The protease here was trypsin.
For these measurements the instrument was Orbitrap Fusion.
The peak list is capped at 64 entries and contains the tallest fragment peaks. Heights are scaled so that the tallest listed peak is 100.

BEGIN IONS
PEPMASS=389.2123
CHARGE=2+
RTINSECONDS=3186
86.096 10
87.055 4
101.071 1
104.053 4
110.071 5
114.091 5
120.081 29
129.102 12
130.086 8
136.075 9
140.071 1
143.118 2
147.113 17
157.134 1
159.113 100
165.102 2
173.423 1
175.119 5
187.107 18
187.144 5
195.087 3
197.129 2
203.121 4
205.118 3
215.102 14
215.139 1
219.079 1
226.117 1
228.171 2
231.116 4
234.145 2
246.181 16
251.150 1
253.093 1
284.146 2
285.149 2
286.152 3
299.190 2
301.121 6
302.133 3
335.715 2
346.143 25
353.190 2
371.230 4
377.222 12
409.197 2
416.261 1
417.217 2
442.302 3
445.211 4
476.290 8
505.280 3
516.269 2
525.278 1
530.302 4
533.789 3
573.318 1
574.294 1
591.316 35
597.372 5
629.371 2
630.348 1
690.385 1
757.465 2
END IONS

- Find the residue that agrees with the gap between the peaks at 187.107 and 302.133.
  Here the gap is 115.026, a match for aspartate (D) with its residue mass of 115.027.

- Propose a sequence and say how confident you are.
  SVDVMVK
Estimated confidence: 0.99

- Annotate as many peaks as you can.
  147.113: y1, 246.181: y2, 377.222: y3, 476.290: y4, 591.316: y5, 690.385: y6, 187.107: b2, 302.133: b3, 129.102: y1-H2O, 130.086: y1-NH3, 228.171: y2-H2O, 574.294: y5-NH3, 159.113: a2, 203.121: internal VM-CO, 215.102: internal VD, 231.116: internal VM, 346.143: internal DVM, 445.211: internal VDVM, 104.053: imm(M)

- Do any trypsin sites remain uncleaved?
  Zero.

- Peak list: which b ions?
  b2 and b3.